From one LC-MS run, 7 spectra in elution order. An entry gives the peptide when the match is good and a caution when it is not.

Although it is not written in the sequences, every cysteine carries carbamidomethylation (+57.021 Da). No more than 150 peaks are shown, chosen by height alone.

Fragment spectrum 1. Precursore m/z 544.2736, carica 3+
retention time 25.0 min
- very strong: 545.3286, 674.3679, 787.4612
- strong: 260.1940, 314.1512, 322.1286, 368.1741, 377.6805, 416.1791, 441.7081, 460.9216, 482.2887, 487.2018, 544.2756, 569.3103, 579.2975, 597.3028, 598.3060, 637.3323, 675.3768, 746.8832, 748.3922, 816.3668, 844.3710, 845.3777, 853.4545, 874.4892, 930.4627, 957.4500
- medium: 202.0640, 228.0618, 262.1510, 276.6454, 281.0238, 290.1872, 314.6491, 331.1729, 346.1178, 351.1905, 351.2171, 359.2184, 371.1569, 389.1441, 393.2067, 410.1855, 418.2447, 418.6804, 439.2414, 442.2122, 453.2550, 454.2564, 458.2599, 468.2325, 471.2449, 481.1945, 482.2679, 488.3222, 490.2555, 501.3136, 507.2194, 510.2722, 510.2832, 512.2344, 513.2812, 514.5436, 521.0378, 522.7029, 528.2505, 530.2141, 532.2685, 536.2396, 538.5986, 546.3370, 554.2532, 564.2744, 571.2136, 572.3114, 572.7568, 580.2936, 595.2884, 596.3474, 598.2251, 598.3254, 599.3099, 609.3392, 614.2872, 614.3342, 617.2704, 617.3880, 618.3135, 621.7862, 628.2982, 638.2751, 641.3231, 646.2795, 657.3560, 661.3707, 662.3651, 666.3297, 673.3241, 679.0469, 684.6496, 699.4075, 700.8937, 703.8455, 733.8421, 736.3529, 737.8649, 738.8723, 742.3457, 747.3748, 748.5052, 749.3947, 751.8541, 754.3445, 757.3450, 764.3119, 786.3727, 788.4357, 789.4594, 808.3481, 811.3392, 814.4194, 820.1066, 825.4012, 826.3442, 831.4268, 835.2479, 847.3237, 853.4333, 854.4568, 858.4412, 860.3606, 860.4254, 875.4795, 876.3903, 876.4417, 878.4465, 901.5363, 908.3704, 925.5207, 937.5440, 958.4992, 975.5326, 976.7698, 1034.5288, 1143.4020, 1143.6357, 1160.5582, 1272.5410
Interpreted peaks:
mz,ion
661.3707,y6
748.3922,y7 +S
876.4417,y8 +Q
975.5326,y9 +V
1143.6357,y11 +PA
572.3114,y11^2
746.8832,y14^2 +PDH
487.2018,b4
377.6805,b7^2 +PAV
441.7081,b8^2 +Q
641.3231,b12^2
742.3457,b14^2 +AM
858.4412,y8-H2O
958.4992,y9-NH3
737.8649,y14-H2O^2
736.3529,b7-H2O
512.2344,b10-NH3^2
733.8421,b14-NH3^2
442.2122,b8^2+i
749.3947,y7+i
Putative peptide: HPDHPAVQSALQAMK with an M+1 precursor (prob. 25%)

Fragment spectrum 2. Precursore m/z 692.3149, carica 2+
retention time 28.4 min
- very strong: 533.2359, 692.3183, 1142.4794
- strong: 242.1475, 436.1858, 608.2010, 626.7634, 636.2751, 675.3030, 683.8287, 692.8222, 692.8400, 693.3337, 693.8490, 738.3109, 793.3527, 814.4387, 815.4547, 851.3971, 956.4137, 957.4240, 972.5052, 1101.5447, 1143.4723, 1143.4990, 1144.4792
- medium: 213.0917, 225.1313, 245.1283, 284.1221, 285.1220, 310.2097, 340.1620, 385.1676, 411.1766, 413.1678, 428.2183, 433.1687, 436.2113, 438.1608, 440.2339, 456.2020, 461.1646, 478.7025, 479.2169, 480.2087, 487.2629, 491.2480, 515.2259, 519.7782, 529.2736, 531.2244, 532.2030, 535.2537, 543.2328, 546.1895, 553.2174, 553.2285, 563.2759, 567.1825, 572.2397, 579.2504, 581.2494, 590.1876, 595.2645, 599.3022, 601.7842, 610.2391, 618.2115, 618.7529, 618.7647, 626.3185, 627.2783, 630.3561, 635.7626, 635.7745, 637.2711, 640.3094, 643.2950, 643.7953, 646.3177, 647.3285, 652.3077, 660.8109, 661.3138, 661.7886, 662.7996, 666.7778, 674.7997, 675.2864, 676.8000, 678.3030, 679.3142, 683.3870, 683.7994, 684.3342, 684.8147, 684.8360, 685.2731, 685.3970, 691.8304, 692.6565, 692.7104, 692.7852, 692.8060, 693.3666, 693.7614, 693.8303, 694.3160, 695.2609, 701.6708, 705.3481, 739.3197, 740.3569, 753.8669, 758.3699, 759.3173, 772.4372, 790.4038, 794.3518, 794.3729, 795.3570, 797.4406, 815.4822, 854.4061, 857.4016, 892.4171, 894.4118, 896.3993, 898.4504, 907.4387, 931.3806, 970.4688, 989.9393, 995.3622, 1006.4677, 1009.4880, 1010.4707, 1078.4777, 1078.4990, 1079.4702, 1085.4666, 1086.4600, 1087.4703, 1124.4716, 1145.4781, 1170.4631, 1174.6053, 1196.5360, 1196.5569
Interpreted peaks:
mz,ion
436.1858,y3 +CEK
533.2359,y4 +P
646.3177,y5 +I
793.3527,y6 +M[Oxidation]
956.4137,y7 +Y
478.7025,y7^2
1085.4666,y8 +E
543.2328,y8^2
1142.4794,y9 +G
635.7745,y10^2 +Q
242.1475,b2 +IQ
428.2183,b4 +GE
738.3109,b6 +YM[Oxidation]
851.3971,b7 +I
515.2259,y4-H2O
892.4171,y7-CH4SO
1078.4777,y9-CH4SO
1124.4716,y9-H2O
626.7634,y10-H2O^2
683.7994,precursor-NH3^2
692.3183,precursor^2
553.2285,internal EYM[Oxidation]I
739.3197,b6+i
794.3518,y6+i
795.3570,y6+2i
957.4240,y7+i
Putative peptide: IQGEYM[Oxidation]IPCEK (prob. 99%)
Molecular formula: C59H94N14O20S2; Mass error: -4.2 ppm; Share of listed intensity explained: 32%; Bond coverage: 8 of 10; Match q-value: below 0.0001; Protein match: Cathepsin D (CTSD, P07339); Specificity: one end was not made by the enzyme

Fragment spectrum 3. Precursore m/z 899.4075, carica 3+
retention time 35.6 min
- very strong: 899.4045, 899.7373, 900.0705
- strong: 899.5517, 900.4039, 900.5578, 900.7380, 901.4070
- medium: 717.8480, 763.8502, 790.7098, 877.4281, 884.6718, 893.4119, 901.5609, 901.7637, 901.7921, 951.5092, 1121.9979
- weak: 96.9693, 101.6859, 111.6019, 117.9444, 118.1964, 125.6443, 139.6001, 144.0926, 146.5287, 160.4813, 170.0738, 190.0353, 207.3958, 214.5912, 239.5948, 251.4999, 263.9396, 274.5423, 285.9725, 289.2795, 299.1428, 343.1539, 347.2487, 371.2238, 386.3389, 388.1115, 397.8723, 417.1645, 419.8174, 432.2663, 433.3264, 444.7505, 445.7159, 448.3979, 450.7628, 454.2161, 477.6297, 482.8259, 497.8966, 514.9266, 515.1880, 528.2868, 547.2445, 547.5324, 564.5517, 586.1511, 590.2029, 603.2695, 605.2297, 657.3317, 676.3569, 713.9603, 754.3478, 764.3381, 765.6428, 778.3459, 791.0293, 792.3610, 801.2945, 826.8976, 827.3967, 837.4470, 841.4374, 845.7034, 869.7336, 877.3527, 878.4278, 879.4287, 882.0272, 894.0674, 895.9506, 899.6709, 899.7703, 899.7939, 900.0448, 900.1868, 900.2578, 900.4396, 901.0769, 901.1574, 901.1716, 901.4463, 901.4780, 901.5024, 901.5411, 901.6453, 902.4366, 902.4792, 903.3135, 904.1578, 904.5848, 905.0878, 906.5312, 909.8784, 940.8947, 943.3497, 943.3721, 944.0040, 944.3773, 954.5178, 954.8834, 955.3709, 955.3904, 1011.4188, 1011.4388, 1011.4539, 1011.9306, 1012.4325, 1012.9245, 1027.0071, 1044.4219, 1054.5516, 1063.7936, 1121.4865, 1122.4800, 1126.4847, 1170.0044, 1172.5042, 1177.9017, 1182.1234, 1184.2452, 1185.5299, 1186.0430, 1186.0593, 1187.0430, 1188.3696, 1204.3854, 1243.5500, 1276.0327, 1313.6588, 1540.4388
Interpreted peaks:
mz,ion
951.5092,y8
826.8976,y14^2
877.4281,y15^2 +T
1121.4865,y19^2
1185.5299,y20^2 +K
943.3721,b7
1044.4219,b8 +T
1172.5042,b9 +K
954.8834,b15^2
1011.4388,b16^2 +L
657.3317,y6-H2O
754.3478,y13-NH3^2
299.1428,a2
893.4119,precursor-H2O^3
899.4045,precursor^3
827.3967,y14^2+i
899.7373,precursor^3+i
944.3773,b7+i
955.3904,b15^2+i
Putative peptide: YYKDEEDTKPQGCMYLPGCTIK (prob. 40%)

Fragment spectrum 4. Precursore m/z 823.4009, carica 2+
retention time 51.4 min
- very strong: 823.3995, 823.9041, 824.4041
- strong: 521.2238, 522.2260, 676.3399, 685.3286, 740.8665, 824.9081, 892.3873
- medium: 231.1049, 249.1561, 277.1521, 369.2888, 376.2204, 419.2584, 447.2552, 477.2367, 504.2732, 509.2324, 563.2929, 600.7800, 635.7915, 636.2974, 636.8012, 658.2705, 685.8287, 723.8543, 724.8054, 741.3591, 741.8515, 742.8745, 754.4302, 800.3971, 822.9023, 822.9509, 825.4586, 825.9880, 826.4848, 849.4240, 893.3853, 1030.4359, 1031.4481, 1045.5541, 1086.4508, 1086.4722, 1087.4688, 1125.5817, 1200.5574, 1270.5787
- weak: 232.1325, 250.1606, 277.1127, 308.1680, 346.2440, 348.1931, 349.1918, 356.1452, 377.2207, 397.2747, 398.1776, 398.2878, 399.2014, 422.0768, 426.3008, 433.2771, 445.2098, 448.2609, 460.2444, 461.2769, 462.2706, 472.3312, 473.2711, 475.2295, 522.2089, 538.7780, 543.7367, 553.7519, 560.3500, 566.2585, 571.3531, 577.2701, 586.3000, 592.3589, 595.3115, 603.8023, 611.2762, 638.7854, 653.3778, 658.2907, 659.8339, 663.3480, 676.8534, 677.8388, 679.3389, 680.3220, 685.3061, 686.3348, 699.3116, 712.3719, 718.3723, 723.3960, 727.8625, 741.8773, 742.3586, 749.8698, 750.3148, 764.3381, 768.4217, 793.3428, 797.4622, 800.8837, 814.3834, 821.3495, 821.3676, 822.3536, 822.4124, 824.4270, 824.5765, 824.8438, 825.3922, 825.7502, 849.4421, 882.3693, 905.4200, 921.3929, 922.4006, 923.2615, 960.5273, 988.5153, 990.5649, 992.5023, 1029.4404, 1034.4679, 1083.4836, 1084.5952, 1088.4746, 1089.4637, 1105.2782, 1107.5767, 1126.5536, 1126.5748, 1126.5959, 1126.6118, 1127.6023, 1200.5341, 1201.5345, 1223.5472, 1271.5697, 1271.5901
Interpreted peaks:
mz,ion
521.2238,y4
658.2907,y5 +H
821.3495,y6 +Y
892.3873,y7 +A
1029.4404,y8 +H
1086.4722,y9 +G
543.7367,y9^2
1270.5787,y11 +AL
635.7915,y11^2
685.3286,y12^2 +V
277.1521,b2 +YL
376.2204,b3 +V
447.2552,b4 +A
560.3500,b5 +L
754.4302,b7 +GH
825.4586,b8 +A
988.5153,b9 +Y
1125.5817,b10 +H
563.2929,b10^2
676.3399,b12^2 +PE
740.8665,b13^2 +E
277.1127,y2-H2O
1107.5767,b10-H2O
249.1561,a2
797.4622,a8
960.5273,a9
814.3834,precursor-H2O^2
823.3995,precursor^2
356.1452,internal PEE
377.2207,b3+i
448.2609,b4+i
522.2260,y4+i
636.2974,y11^2+i
636.8012,y11^2+2i
685.8287,y12^2+i
686.3348,y12^2+2i
822.3536,y6+i
823.9041,precursor^2+i
824.4041,precursor^2+2i
893.3853,y7+i
1271.5901,y11+i
Putative peptide: YLVALGHAYHPEEF (prob. 99%)
Molecular formula: C79H108N18O21; Mass error: -3.9 ppm; Share of listed intensity explained: 55%; Bond coverage: 11 of 13; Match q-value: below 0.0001; Protein match: PDZ and LIM domain protein 7 (PDLIM7, Q9NR12); Specificity: one end was not made by the enzyme

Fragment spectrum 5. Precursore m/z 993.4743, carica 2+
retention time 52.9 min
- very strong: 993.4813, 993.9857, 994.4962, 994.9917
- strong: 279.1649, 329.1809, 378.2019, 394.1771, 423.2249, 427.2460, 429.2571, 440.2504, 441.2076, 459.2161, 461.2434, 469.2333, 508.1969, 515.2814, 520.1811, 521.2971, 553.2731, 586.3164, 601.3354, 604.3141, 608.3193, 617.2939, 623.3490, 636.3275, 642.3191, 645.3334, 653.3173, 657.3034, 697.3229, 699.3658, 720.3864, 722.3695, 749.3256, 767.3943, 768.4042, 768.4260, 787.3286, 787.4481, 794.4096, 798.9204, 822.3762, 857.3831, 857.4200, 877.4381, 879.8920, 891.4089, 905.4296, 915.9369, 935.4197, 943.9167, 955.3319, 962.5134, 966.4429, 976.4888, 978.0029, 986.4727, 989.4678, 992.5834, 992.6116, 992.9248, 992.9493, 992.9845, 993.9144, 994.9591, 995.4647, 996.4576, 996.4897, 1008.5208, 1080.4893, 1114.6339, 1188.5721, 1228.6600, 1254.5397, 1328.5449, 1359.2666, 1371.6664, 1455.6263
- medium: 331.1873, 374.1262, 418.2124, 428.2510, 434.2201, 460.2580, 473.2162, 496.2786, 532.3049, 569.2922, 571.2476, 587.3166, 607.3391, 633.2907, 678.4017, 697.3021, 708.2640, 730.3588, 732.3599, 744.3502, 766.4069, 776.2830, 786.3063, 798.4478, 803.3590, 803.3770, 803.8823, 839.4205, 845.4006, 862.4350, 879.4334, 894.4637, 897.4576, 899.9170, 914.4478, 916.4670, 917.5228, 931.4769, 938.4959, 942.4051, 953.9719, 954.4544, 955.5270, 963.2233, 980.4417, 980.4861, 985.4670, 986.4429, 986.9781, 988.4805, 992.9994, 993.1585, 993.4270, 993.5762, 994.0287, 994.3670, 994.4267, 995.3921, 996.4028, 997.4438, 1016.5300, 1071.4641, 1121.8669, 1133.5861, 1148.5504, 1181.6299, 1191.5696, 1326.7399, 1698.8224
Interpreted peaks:
mz,ion
423.2249,y3 +FEK
653.3173,y5 +TE
995.4647,y8 +NDI
329.1809,b3 +TNL
515.2814,b5 +VS
586.3164,b6 +A
877.4381,b8 +YQ
569.2922,b6-NH3
732.3599,b7-NH3
587.3166,b6+i
Putative peptide: TNLVSAYQNNDITEFEK (prob. 45%)

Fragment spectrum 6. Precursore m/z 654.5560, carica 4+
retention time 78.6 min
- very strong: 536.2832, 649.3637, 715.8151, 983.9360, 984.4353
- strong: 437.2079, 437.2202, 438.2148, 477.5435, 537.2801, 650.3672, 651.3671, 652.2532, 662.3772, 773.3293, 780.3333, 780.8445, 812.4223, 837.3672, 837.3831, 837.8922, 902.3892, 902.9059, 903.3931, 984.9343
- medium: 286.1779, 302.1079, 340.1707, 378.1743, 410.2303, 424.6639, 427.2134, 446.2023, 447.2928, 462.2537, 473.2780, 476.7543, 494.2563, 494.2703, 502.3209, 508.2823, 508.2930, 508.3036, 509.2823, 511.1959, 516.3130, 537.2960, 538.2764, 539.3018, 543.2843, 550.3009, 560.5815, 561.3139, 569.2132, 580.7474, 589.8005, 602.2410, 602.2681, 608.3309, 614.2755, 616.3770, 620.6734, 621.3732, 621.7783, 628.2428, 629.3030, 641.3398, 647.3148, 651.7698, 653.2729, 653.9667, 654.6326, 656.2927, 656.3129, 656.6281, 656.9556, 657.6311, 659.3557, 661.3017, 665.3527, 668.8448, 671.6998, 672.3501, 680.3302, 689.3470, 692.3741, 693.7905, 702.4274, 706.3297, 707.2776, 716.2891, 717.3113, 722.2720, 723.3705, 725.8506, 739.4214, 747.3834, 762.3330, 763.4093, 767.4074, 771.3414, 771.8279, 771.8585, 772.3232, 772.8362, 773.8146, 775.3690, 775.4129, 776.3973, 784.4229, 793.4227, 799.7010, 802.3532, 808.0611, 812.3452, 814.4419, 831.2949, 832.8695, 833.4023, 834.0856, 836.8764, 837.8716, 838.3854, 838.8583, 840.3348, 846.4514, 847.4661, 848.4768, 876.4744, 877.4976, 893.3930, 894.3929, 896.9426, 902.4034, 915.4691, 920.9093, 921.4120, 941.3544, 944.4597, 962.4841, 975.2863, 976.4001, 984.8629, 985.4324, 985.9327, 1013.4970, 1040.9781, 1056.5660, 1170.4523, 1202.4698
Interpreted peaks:
mz,ion
516.3130,y4
775.4129,y6 +CV
715.8151,y11^2
780.3333,y12^2 +E
836.8764,y13^2 +I
902.4034,y14^2 +M
983.9360,y15^2 +Y
437.2202,b4
536.2832,b5 +V
649.3637,b6 +I
812.4223,b7 +Y
1056.5660,b9 +MI
920.9093,b15^2
1202.4698,y9-H2O
602.2410,y9-NH3^2
771.3414,y12-H2O^2
771.8279,y12-NH3^2
893.3930,y14-H2O^2
621.3732,a6
650.3672,b6+i
651.3671,b6+2i
772.3232,y12-NH3^2+i
921.4120,b15^2+i
984.4353,y15^2+i
984.9343,y15^2+2i
985.4324,y15^2+3i
Putative peptide: HGLEVIYMIEPIDEYCVQQLK with a calcium ion in place of two protons (+37.947 Da); the site is not settled (prob. 40%)

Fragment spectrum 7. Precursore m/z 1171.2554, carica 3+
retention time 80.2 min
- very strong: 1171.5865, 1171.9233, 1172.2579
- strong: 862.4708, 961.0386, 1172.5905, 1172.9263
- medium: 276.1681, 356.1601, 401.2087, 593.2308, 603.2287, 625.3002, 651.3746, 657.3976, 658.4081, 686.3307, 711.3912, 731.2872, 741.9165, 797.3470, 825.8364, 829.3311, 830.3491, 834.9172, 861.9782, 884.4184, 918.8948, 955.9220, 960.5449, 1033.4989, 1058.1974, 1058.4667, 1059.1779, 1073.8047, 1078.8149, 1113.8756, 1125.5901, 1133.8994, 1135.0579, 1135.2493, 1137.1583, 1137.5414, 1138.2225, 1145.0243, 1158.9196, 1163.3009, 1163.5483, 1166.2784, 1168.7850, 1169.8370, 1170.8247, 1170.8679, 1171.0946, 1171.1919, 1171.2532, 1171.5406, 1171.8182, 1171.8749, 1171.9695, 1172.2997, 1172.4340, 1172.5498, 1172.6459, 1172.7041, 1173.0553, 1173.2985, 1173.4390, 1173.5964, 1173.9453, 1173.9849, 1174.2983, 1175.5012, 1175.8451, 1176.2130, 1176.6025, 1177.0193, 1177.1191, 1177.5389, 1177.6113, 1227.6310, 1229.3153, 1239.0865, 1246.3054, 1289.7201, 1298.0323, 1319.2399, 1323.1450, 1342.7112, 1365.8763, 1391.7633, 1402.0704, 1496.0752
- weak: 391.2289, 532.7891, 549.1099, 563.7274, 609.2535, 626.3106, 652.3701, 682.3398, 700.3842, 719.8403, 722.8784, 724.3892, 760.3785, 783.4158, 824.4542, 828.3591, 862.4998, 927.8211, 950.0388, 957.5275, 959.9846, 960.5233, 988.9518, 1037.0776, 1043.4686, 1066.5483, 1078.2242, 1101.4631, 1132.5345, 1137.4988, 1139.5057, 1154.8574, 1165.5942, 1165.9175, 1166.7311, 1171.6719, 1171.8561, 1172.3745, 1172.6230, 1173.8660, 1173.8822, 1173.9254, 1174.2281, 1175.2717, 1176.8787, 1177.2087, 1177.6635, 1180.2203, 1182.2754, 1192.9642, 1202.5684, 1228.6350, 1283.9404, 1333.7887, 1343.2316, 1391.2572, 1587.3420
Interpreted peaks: no assignments
Putative peptide: unidentified

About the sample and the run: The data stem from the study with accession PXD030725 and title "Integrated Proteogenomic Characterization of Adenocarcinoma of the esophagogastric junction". Taxonomy: Homo sapiens. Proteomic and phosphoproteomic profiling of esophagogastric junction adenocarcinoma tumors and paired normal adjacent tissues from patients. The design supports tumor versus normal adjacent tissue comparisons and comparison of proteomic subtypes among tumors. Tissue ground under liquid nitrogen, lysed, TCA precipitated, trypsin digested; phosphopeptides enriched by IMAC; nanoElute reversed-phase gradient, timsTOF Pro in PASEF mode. Sample conditions: material: esophagogastric junction tissue. Proteins were digested with trypsin.